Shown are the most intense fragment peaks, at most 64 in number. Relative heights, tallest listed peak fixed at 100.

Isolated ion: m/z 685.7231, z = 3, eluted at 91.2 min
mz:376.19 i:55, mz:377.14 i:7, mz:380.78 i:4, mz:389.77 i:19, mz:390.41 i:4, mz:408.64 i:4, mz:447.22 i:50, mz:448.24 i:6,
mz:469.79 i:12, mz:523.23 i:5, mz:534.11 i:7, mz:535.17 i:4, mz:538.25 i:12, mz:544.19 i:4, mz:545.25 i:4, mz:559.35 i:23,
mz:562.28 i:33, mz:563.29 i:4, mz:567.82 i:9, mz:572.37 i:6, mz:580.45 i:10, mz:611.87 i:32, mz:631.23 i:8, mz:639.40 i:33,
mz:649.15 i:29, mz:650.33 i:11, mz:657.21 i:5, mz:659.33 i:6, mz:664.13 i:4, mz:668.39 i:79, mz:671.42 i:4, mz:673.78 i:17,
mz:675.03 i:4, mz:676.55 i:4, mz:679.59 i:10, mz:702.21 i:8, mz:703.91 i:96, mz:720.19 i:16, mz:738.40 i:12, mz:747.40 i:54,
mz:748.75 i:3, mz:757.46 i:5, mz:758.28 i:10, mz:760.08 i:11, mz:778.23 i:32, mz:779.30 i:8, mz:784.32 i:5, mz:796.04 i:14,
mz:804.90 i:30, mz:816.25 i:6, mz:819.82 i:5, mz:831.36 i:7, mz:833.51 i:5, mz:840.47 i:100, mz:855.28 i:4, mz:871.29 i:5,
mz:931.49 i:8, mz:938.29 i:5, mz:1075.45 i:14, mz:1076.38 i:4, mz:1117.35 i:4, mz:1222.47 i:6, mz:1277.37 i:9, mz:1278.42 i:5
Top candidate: (+229.16)-IQEGTLGFFIASDAK(+229.16)
ID confidence: 0.99
Could also be: -
PTMs: a TMT 6/10/11-plex tag on the N-terminus and a TMT 6/10/11-plex tag on K15 | Elemental formula: C89[13C]8H153N19[15N]2O27 | Theoretical neutral mass: 2054.1454 Da | Intensity explained: 71% | Bond coverage: 10 of 14 | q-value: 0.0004 | Source protein: Calcium-activated potassium channel subunit alpha-1 (Kcnma1, Q08460) | Protein positions: 658-672 | Organism: Mus musculus | Neutral mass: 2054.147 Da | Order not fixed by the main ion series: I1-G4, G7-F8
Marked peaks: [(376.19, "y1"), (377.14, "y1 iso1"), (447.22, "y2"), (448.24, "y2 iso1"), (538.25, "b8++"), (544.19, "y3-H2O"), (562.28, "y3"), (563.29, "y3 iso1"), (611.87, "b9++"), (631.23, "y4-H2O"), (649.15, "y4 or y10++"), (657.21, "b4"), (659.33, "b10-H2O++"), (668.39, "b10++"), (679.59, "precursor-H2O+++"), (702.21, "y5-H2O"), (703.91, "b11++"), (720.19, "y5"), (738.40, "b12-H2O++"), (747.40, "b12++"), (758.28, "b5"), (796.04, "b13-H2O++"), (804.90, "b13++"), (831.36, "b14-H2O++"), (833.51, "y6"), (840.47, "b14++"), (871.29, "b6"), (1075.45, "b8"), (1076.38, "b8 iso1"), (1222.47, "b9")]

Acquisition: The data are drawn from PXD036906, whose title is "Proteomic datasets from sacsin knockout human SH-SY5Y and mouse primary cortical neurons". Sample from Mus musculus. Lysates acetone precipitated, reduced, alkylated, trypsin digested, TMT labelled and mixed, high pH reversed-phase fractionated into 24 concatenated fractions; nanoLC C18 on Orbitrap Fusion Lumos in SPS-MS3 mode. Protease: trypsin. Fragmentation method: CID. Fragment tolerance: 0.5 m/z.